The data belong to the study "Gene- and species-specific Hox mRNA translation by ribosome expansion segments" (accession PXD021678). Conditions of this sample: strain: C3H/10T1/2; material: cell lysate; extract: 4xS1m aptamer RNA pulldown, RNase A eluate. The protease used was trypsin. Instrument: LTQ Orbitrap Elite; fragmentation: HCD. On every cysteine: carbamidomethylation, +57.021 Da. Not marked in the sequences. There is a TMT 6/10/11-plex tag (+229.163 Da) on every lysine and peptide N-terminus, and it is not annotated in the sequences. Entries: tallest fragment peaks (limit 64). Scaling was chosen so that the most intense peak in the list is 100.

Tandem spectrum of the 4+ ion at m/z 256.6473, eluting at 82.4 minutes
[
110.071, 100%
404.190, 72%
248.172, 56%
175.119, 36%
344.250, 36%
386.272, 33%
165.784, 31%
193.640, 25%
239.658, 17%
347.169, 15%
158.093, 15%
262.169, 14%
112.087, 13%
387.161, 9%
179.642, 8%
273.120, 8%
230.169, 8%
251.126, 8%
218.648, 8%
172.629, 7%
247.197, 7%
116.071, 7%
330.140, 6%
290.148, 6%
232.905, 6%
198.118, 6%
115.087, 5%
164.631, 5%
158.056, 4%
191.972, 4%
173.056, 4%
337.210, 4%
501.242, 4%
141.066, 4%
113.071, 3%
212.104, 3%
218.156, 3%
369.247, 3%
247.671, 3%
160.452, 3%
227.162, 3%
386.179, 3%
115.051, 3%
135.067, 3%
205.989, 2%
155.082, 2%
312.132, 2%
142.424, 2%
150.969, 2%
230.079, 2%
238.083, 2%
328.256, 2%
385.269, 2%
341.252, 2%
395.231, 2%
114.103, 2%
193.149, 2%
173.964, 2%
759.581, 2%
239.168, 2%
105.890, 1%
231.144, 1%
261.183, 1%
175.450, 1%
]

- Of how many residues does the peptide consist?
  It has 7 residues.

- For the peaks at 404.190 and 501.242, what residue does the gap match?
  The gap amounts to 97.052; the matching residue is proline (P) at residue mass 97.053.

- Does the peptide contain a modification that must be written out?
  None.

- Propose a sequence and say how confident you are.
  {"RHPGGDR": "99%"}

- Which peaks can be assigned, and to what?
  110.071 is imm H; 112.087 is imm R-NH3; 115.051 is GG internal; 155.082 is PG internal; 158.093 is y1-NH3; 173.056 is GD internal; 175.119 is y1; 193.640 is b1^2; 212.104 is PGG internal; 230.079 is GGD internal; 230.169 is intact tag; 251.126 is y5^2; 262.169 is b2^2; 273.120 is y2-NH3; 290.148 is y2; 330.140 is y3-NH3; 347.169 is y3; 386.179 is y4-H2O; 386.272 is b1; 387.161 is y4-NH3; 404.190 is y4; 501.242 is y5

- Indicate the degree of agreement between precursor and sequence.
  Calc. m/z 256.6466, error +2.8 ppm.

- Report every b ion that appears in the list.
  b1 and b2.